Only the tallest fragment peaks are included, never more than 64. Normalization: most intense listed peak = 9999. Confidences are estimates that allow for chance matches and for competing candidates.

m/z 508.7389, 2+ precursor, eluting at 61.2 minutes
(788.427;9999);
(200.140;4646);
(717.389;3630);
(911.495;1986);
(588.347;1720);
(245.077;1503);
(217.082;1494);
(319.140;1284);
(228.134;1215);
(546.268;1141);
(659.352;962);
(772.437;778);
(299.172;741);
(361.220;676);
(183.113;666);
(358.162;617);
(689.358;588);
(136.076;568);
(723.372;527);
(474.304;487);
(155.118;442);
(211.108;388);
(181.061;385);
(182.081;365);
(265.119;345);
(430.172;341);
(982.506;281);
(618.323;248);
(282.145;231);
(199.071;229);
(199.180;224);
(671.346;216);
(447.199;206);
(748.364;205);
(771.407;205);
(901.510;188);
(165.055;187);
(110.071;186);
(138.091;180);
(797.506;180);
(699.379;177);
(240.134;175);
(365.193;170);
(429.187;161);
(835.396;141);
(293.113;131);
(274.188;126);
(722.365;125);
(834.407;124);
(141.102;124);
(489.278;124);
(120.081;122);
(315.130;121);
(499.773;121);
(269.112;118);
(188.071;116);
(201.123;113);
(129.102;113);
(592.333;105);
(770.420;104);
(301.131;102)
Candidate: DERYALSY, probability 0.75; something else, probability 0.25
Labelled peaks: 245.077 (b2), 217.082 (a2), 136.076 (imm Y), 182.081 (y1), 748.364 (b6), 835.396 (b7), 269.112 (y2)
Another precursor seems to contribute: DELIVQHY, 2+, precursor 508.76. Ions: 319.140 (y2), 358.162 (b3), 447.199 (y3), 546.268 (y4), 659.352 (y5), 772.437 (y6)

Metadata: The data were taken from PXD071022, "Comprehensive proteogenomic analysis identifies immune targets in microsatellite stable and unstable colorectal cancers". Sample origin: Homo sapiens. Recorded for this sample: material: primary tumor tissue (large intestine); clinical group: colorectal adenocarcinoma; extract: HLA class I peptides (W6/32 immunoprecipitation). The peptides were analyzed without enzymatic digestion. MS/MS acquired on Orbitrap Ascend.